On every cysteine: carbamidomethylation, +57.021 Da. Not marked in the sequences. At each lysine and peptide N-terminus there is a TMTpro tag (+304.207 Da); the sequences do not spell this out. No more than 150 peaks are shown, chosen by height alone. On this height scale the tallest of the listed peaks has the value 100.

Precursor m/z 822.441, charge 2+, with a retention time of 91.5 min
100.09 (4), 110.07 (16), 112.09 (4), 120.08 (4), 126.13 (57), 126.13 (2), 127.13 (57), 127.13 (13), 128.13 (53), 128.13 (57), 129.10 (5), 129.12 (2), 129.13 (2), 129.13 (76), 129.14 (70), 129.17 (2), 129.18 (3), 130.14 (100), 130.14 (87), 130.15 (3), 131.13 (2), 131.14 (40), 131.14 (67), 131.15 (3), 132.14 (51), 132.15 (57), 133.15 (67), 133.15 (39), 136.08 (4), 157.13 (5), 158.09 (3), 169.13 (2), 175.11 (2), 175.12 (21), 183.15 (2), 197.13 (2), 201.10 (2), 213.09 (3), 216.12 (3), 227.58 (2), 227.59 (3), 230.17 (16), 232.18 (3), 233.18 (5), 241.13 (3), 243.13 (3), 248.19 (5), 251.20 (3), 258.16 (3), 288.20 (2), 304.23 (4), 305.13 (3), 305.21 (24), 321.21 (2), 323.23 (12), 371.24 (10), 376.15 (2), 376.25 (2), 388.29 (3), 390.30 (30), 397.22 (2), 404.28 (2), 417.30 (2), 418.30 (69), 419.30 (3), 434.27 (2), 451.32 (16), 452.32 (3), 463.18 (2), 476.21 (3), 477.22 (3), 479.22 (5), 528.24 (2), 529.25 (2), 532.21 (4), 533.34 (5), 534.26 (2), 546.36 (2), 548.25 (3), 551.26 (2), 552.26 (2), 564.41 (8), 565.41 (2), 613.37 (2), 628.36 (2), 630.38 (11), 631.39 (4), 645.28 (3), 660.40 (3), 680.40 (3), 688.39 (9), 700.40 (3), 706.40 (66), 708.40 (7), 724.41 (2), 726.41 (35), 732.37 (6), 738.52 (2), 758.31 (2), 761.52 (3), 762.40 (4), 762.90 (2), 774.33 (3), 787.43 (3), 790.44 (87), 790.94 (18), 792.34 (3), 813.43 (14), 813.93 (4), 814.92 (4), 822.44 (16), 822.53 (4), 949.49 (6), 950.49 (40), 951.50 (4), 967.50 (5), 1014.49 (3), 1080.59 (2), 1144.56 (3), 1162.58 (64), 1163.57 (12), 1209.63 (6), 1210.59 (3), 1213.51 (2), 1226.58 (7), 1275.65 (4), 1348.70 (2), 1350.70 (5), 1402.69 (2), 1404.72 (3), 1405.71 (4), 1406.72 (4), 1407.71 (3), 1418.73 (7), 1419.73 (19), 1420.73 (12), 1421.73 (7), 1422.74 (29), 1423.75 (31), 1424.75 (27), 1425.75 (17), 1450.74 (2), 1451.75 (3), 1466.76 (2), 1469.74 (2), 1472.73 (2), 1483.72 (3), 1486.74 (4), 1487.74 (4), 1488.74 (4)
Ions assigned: 175.12 (y1+ +R), 1014.49 (y8+), 1226.58 (y10+ +PD), 418.30 (b1+ +L), 630.38 (b3+ +PD), 967.50 (b6+ +YSS), 1080.59 (b7+ +I), 1209.63 (b8+ +E), 1469.74 (b10+ +IM[Oxidation]), 158.09 (y1-NH3+), 258.16 (y2-CH4SO+), 305.13 (y2-NH3+), 371.24 (y3-CH4SO+), 613.37 (y5-CH4SO+), 700.40 (y6-CH4SO+), 787.43 (y7-CH4SO+), 950.49 (y8-CH4SO+), 1162.58 (y10-CH4SO+), 949.49 (b6-H2O+), 1451.75 (b10-H2O+), 390.30 (a1+), 790.44 (parent-CH4SO++), 813.43 (parent-H2O++), 822.44 (parent++), 376.15 (PDY internal), 463.18 (PDYS internal), 112.09 (imm(R-NH3)), 136.08 (imm(Y)), 305.21 (whole tag), 126.13 (reporter), 126.13 (reporter), 127.13 (reporter), 127.13 (reporter), 128.13 (reporter), 128.13 (reporter), 129.12 (reporter), 129.13 (reporter), 129.13 (reporter), 129.14 (reporter), 130.14 (reporter), 130.14 (reporter), 130.15 (reporter), 131.13 (reporter), 131.14 (reporter), 131.14 (reporter), 131.15 (reporter), 132.14 (reporter), 132.15 (reporter), 133.15 (reporter), 133.15 (reporter), 419.30 (b1+ M+1), 790.94 (parent-CH4SO++ M+1), 813.93 (parent-H2O++ M+1), 951.50 (y8-CH4SO+ M+1), 1163.57 (y10-CH4SO+ M+1)
Best match: LPDYSSIEIM[Oxidation]R (confidence 95%)
Modifications: oxidation on M10
Elemental formula: C66[13C]7H119N15[15N]2O23S
Monoisotopic mass: 1642.8561 Da
Cleavages seen: 6 of 10
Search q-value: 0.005
Source protein: E3 ubiquitin-protein ligase TRIP12 (TRIP12, Q14669)
Residues: 1965-1975
Residues the ladder does not order: P2-D3, Y4-S6, I9-M10

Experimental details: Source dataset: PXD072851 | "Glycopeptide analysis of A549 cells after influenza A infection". Experimental condition: organism: Homo sapiens; influenza A virus; strain: A549; material: cells; fraction: F14. Proteins were digested with trypsin. Fragmented using HCD.